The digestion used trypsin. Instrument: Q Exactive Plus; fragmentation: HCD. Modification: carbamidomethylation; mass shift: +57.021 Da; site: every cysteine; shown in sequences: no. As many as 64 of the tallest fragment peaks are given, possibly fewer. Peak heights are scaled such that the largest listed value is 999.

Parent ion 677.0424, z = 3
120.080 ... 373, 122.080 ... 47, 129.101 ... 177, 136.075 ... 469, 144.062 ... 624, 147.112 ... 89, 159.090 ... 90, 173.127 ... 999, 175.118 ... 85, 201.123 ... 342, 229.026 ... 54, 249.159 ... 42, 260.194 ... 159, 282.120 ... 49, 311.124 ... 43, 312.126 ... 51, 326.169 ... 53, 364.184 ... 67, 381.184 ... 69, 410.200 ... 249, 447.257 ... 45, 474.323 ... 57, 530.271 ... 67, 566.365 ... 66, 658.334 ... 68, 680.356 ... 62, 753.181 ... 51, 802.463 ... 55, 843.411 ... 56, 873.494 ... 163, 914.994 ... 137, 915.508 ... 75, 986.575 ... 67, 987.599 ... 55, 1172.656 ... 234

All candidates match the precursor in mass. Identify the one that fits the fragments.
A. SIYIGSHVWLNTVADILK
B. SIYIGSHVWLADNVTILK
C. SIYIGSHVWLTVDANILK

SIYIGSHVWLADNVTILK, option B. Counting the matched b and y ions gives 8 for A, 10 for B and 8 for C.

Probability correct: 99%
Annotation: 147.112 is y1; 260.194 is y2; 474.323 is y4; 802.463 is y7; 873.494 is y8; 986.575 is y9; 1172.656 is y10; 914.994 is y16(2+); 201.123 is b2; 364.184 is b3; 129.101 is y1-H2O; 173.127 is a2; 381.184 is internal GSHV; 447.257 is internal IYIG; 136.075 is immonium Y; 159.090 is immonium W